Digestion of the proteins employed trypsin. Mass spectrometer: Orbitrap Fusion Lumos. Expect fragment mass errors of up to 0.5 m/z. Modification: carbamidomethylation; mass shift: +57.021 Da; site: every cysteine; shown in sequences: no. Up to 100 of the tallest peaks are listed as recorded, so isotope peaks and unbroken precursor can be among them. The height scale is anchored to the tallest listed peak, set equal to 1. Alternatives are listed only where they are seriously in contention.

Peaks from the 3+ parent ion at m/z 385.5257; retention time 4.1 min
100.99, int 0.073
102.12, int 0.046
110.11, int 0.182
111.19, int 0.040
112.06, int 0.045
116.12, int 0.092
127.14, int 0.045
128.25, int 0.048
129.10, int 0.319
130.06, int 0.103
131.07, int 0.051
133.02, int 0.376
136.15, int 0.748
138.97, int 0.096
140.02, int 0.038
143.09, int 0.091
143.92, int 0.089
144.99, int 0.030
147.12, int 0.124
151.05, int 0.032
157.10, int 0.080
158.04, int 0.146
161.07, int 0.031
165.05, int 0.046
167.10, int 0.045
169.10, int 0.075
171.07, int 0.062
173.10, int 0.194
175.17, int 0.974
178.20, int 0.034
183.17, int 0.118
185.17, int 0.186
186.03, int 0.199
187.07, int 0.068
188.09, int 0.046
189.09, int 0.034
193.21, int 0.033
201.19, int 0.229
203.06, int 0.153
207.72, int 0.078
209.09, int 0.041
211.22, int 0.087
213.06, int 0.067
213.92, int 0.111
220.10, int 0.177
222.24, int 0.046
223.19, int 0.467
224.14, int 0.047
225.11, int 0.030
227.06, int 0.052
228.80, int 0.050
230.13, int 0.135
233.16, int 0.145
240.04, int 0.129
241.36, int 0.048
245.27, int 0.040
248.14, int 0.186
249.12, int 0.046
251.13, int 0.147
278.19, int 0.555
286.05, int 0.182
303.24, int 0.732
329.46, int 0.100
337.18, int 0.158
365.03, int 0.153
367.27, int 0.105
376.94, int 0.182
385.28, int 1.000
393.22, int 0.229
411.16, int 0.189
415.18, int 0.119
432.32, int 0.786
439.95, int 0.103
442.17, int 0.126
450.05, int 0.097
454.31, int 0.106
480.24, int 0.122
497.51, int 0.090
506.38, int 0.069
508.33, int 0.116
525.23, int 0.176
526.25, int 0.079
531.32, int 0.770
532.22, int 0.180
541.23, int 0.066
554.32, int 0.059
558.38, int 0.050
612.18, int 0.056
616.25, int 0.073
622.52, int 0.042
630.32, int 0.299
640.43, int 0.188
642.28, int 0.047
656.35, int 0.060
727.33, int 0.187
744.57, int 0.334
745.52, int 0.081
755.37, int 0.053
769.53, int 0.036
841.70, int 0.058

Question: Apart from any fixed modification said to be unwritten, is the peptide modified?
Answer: No, nothing to report.

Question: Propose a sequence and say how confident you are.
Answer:
* CSYNVVEKR (very strong, 99%)

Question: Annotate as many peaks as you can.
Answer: y1 = 175.17, y2 = 303.24, y3 = 432.32, y4 = 531.32, y5 = 630.32, y6 = 744.57, y7++ = 454.31, b2 = 248.14, b3 = 411.16, b4 = 525.23, y1-H2O = 157.10, b2-H2O = 230.13, a1 = 133.02, a2 = 220.10, imm Y = 136.15, b4 iso1 = 526.25, y4 iso1 = 532.22, y6 iso1 = 745.52

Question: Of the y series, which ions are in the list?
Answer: y1, y2, y3, y4, y5, y6 and y7.

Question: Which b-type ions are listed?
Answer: b2, b3 and b4.

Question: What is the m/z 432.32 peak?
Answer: At m/z 432.32 the ion is y3, which denotes the last 3 residues (EKR), charge 1+.